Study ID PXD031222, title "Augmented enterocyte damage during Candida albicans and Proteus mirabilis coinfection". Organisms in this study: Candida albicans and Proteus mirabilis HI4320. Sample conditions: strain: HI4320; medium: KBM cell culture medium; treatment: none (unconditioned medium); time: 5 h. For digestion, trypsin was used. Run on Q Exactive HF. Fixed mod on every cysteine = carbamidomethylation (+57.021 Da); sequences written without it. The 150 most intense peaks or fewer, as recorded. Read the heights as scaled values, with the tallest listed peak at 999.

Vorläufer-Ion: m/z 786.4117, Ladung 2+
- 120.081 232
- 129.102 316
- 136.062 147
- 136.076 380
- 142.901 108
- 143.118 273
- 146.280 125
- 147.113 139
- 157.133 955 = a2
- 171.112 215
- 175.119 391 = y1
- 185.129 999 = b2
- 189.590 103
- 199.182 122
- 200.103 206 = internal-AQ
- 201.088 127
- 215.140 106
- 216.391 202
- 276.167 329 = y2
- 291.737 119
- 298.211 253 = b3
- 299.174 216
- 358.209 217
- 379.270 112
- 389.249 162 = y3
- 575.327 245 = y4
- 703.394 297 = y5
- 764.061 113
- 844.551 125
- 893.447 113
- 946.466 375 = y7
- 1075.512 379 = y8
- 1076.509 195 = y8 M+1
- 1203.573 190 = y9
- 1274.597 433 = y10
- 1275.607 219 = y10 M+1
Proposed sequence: ALIAQENEQWITR
Posterior probability: 99%
Modifications: none
Protein match: DNA 3'-5' helicase (helD, B4EVE0)
Residues: 168-180
Taxon: Proteus mirabilis
Observed mass: 1570.809 Da